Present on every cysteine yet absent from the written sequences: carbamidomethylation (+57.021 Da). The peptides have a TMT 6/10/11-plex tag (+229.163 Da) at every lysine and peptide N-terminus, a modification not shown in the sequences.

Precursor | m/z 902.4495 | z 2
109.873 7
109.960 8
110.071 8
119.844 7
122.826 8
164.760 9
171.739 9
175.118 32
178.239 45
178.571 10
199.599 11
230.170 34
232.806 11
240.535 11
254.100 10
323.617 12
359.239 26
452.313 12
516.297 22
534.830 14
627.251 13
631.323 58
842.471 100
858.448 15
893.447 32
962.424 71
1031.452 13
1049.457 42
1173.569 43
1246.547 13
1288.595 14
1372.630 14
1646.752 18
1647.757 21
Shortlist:
1) GSAADSEDSPAVEAIR, probable
Modified residues: only the fixed ones
Chemical formula: C71[13C]4H123N20[15N]O30
Monoisotopic mass: 1802.8849 Da
Intensity explained: 63%
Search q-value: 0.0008
Source protein: Delta-aminolevulinic acid dehydratase (ALAD, A0ABI7XYL0)
Taxon: Felis catus
Stretches of unproven order: G1-A4, S6-D8, P10-E13, A14-I15
Interpreted peaks: 175.12 [y1] | 230.17 [intact tag] | 359.24 [y3] | 516.30 [b4] | 631.32 [b5] | 842.47 [y8] | 893.45 [p-H2O++] | 962.42 [b8] | 1031.45 [b9-H2O] | 1049.46 [b9] | 1173.57 [y11] | 1288.60 [y12]

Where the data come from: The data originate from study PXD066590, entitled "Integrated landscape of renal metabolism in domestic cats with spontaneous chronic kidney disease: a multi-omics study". The sample was taken from Felis catus. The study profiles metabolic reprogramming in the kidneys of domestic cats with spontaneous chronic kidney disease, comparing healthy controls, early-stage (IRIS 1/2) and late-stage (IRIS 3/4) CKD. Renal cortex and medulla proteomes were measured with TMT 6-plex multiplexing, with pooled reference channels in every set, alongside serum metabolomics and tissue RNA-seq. The sample: material: kidney cortex. Proteins were cut into peptides with trypsin. What were the spectra measured on? Orbitrap Fusion Lumos.